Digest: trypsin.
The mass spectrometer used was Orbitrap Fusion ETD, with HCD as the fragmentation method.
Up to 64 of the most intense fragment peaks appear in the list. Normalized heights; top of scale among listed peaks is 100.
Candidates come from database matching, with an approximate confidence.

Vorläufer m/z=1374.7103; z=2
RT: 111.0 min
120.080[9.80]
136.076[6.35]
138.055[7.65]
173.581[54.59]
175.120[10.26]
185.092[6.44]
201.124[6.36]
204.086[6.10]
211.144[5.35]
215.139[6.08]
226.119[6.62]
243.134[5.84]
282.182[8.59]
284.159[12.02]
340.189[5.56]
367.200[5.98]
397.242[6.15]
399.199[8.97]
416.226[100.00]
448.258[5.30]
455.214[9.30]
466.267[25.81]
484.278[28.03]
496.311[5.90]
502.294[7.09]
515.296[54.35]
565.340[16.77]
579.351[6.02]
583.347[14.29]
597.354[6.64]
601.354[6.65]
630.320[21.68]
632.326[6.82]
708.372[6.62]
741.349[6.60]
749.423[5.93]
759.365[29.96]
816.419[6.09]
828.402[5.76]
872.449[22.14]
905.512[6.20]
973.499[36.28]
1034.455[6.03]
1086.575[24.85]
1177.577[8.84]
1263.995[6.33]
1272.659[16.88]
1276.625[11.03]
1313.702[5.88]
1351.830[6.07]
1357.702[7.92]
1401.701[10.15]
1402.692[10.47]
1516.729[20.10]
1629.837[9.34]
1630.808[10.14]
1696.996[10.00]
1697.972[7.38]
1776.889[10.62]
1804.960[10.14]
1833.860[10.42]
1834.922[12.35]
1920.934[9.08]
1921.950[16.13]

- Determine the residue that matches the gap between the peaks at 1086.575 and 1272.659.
  Gap of 186.084 observed, consistent with residue mass 186.079 for tryptophan (W).

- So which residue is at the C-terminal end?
  Arginine [R].

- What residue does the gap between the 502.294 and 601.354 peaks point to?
  With a residue mass of 99.068, valine (V) matches the gap of 99.060.

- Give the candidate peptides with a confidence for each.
  VSLTTVLNSGFLDEWLTLEDVPSGR
Conf.: 99%

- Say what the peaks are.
  y4	416.23
y5	515.30
y9	973.50
y7	759.37
b5-H2O	484.28
y10	1086.58
y8	872.45
y6	630.32
y13	1516.73
y11	1272.66
y17 M+1	1921.95
b6-H2O	583.35
int(VPS)	284.16
y15	1776.89
y1	175.12
y12	1401.70
immonium F	120.08
y14	1629.84
y17	1920.93
y4-NH3	399.20
b3-H2O	282.18
b5	502.29
b6	601.35
y7-H2O	741.35
int(PS)	185.09
int(SL)	201.12
int(LT)	215.14
int(LE)	243.13

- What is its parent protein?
  Extended synaptotagmin-1 (Esyt1, Q3U7R1), residues 723 to 747.